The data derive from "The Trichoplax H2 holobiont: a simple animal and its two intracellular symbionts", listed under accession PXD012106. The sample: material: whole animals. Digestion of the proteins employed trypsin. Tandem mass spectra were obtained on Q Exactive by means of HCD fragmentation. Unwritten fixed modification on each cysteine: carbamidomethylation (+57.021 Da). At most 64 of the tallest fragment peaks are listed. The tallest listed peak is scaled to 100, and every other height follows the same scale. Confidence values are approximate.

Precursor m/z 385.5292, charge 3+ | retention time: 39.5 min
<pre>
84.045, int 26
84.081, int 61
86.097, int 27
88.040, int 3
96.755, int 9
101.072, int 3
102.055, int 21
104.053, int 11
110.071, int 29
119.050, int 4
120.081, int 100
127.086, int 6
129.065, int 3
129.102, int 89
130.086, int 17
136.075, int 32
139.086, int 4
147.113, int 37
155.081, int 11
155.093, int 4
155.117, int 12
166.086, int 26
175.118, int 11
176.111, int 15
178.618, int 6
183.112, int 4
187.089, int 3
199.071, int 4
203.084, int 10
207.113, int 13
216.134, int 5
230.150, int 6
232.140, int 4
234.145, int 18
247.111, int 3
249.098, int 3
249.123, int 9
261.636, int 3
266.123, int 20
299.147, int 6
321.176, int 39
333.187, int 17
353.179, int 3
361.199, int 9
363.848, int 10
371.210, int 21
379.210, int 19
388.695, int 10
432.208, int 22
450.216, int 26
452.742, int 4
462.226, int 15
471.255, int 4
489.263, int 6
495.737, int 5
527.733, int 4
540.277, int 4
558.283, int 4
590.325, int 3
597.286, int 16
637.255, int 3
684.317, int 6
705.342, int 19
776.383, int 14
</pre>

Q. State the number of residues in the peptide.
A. Residues: 11.

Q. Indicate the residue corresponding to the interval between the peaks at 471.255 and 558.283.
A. The step is 87.028; serine (S) has residue mass 87.032 and matches it.

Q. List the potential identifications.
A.
  TKGPSSFESSK (0.99)

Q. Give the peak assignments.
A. immonium E-H2O (84.05); immonium K-NH3 (84.08); immonium E (102.06); immonium F (120.08); y1-H2O (129.10); y1-NH3 (130.09); y1 (147.11); y2-H2O (216.13); b2 (230.15); y2 (234.15); y5++ (299.15); y3 (321.18); b7++ (353.18); y4-H2O (432.21); y4 (450.22); b5 (471.26); b10-H2O++ (495.74); b6-H2O (540.28); b6 (558.28); y5 (597.29); y6 (684.32)